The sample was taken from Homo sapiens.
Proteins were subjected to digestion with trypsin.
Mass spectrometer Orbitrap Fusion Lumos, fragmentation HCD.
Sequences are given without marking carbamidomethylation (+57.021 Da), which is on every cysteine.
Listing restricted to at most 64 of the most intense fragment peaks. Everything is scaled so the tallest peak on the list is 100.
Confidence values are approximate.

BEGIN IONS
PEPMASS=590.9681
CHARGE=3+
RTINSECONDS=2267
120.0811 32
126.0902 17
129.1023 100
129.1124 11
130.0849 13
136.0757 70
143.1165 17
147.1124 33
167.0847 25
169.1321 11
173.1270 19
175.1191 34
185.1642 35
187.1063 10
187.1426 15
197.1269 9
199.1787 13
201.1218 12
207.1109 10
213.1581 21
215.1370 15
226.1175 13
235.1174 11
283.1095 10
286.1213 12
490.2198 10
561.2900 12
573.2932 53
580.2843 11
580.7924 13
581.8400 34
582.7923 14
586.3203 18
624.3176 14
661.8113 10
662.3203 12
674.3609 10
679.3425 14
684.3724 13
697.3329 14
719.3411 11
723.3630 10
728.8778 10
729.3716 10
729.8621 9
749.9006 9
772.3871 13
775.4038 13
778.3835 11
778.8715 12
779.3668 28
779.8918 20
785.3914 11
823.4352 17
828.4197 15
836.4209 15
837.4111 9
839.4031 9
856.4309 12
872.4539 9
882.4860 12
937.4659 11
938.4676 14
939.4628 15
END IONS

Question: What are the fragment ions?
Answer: y1 +K = 147.1124 | y7 = 856.4309 | y11(2+) = 679.3425 | y12(2+) +V = 728.8778 | y14(2+) +SQ = 836.4209 | b2 +VS = 187.1063 | b12(2+) = 674.3609 | y1-H2O = 129.1023 | y1-NH3 = 130.0849 | y7-NH3 = 839.4031 | imm(Y) = 136.0757

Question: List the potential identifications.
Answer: VSQVIMEKSTMLYNK - 0.90

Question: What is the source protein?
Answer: PC4 and SFRS1-interacting protein (PSIP1, O75475), residues 408 to 422.